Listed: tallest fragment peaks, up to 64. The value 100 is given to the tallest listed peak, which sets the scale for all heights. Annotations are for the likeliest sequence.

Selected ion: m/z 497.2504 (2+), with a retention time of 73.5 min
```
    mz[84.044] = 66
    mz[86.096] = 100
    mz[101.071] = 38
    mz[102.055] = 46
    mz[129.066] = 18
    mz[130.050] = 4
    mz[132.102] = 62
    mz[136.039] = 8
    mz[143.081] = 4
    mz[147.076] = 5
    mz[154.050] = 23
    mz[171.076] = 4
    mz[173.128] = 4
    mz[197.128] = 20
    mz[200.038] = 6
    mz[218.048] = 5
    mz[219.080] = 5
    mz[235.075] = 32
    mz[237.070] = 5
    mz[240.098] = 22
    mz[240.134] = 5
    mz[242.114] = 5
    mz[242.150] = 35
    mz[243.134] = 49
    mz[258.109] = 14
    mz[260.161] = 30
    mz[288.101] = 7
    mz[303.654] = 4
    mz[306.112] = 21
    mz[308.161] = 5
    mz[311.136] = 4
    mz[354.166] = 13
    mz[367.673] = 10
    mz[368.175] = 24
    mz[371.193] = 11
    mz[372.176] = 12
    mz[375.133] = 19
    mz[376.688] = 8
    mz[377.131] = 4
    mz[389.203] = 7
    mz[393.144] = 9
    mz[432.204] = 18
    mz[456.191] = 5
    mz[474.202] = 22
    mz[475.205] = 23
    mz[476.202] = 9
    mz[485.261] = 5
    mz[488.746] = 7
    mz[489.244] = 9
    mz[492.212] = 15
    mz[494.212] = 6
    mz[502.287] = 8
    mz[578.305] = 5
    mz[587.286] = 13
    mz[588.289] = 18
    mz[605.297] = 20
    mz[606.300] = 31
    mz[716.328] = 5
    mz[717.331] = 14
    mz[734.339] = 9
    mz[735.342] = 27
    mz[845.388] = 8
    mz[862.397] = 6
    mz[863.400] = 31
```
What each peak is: 132.102 -> y1 | 260.161 -> y2 | 389.203 -> y3 | 502.287 -> y4 | 235.075 -> b2 | 306.112 -> b3 | 393.144 -> b4 | 492.212 -> b5 | 605.297 -> b6 | 734.339 -> b7 | 862.397 -> b8 | 242.150 -> y2-H2O | 243.134 -> y2-NH3 | 371.193 -> y3-H2O | 372.176 -> y3-NH3 | 485.261 -> y4-NH3 | 171.076 -> b2-CH4SO | 242.114 -> b3-CH4SO | 288.101 -> b3-H2O | 375.133 -> b4-H2O | 474.202 -> b5-H2O | 587.286 -> b6-H2O | 716.328 -> b7-H2O | 219.080 -> int(M(ox)A) | 240.098 -> int(EQ-H2O) | 258.109 -> int(EQ) | 84.044 -> Imm-E-H2O | 86.096 -> Imm-L/I | 101.071 -> Imm-Q | 102.055 -> Imm-E
ID: SM(ox)ASVLEQL
Confidence: 99%
Calculated monoisotopic mass: 992.4848 Da
Precursor error: +1.4 ppm
Observed mass: 992.486 Da
Order not fixed by the main ion series: S1-M2

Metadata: Taxon: Homo sapiens. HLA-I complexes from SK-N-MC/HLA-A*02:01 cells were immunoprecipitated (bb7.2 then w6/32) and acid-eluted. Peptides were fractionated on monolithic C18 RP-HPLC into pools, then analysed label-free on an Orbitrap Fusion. Sample conditions: run type: fraction series; strain: SK-N-MC expressing HLA-A*02:01; material: cells; health: Ewing sarcoma; treatment: interferon gamma; dose: 100 IU/mL; time: 24 h; extract: HLA class I peptides (bb7.2 immunoprecipitation); fraction: 2. No protease was added before measurement. Fragment spectra were generated by HCD and measured on Orbitrap Fusion.